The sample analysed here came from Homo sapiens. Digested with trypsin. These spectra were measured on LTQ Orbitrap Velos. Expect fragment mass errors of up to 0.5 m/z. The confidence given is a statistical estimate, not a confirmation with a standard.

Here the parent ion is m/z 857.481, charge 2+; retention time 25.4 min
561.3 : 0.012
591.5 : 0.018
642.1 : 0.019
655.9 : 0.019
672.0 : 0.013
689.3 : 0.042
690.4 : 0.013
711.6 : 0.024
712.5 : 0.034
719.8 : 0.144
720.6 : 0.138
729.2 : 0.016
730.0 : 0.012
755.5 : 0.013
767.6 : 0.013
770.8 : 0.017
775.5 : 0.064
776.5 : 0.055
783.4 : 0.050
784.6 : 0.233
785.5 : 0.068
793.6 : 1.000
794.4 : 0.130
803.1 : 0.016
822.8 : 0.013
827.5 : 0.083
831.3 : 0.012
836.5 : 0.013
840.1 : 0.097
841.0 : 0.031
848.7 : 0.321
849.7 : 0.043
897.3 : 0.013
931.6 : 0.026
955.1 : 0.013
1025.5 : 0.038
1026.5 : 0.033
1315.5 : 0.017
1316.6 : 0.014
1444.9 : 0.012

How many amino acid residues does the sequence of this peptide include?
A total of 14 residues.

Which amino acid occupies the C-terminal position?
K, that is, lysine.

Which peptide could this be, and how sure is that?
{"LREAIAELEREKEK": 0.99}

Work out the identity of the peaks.
prec-H2O 2+: 848.7
b13 2+: 784.6
b12 2+: 719.8
b7: 783.4
y5: 689.3
b9: 1025.5
y7: 931.6
y5 isotope: 690.4

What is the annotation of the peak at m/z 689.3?
For m/z 689.3, the assignment is y5: the last 5 residues (REKEK), charge 1+.

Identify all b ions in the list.
b7, b9, b12 and b13.